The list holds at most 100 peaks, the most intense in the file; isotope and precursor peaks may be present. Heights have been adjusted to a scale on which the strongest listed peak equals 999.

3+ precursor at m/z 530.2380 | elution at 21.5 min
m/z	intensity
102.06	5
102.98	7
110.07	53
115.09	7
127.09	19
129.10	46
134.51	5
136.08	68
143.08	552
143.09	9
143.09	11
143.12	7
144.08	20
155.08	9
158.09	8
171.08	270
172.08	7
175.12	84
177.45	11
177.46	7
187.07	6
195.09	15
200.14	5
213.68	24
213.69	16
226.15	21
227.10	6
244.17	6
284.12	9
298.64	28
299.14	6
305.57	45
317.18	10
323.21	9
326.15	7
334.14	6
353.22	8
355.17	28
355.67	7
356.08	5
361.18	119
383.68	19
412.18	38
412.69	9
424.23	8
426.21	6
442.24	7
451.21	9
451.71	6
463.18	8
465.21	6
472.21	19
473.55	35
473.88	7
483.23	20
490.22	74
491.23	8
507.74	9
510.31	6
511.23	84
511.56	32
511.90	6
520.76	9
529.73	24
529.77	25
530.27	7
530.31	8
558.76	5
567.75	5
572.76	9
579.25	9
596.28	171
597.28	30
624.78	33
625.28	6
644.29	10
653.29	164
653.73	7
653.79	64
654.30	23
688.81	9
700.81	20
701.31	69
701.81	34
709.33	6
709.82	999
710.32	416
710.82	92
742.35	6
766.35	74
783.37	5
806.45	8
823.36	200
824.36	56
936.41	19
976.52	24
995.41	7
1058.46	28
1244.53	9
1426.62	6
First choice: GP(ox)P(ox)GPRGDP(ox)GYEGER 75%
Neutral mass: 1587.692 Da
Peak assignments: 175.12 [y1 +R]; 361.18 [y3 +GE]; 490.22 [y4 +E]; 653.29 [y5 +Y]; 823.36 [y7 +P(ox)G]; 412.18 [y7++]; 995.41 [y9 +GD]; 624.78 [y11++ +PR]; 709.82 [y13++ +P(ox)G]; 473.55 [y13+++]; 511.23 [y14+++ +P(ox)]; 171.08 [b2 +GP(ox)]; 284.12 [b3 +P(ox)]; 766.35 [b8]; 383.68 [b8++]; 936.41 [b10 +P(ox)G]; 158.09 [y1-NH3]; 472.21 [y4-H2O]; 567.75 [y10-NH3++]; 644.29 [y12-H2O++]; 700.81 [y13-H2O++]; 701.31 [y13-NH3++]; 143.08 [a2]; 127.09 [int(GP-CO)]; 155.08 [int(GP)]; 187.07 [int(EG)]; 227.10 [int(P(ox)P(ox))]; 334.14 [int(P(ox)GY)]; 424.23 [int(P(ox)GPR)]; 426.21 [int(PRGD)]; 463.18 [int(P(ox)GYE)]; 596.28 [int(P(ox)GPRGD)]; 102.06 [E immonium]; 136.08 [Y immonium]; 172.08 [b2 isotope]; 412.69 [y7++ isotope]; 473.88 [y13+++ isotope]; 491.23 [y4 isotope]; 511.56 [y14+++ isotope]; 511.90 [y14+++ 2nd isotope]; 597.28 [int(P(ox)GPRGD) isotope]; 625.28 [y11++ isotope]; 654.30 [y5 isotope]; 701.81 [y13-NH3++ isotope]; 710.32 [y13++ isotope]; 710.82 [y13++ 2nd isotope]; 824.36 [y7 isotope]

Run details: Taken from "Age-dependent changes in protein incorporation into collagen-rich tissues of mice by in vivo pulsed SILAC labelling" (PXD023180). The sample was prepared from Mus musculus. Proteolytic enzyme: trypsin. Fragmentation type: HCD.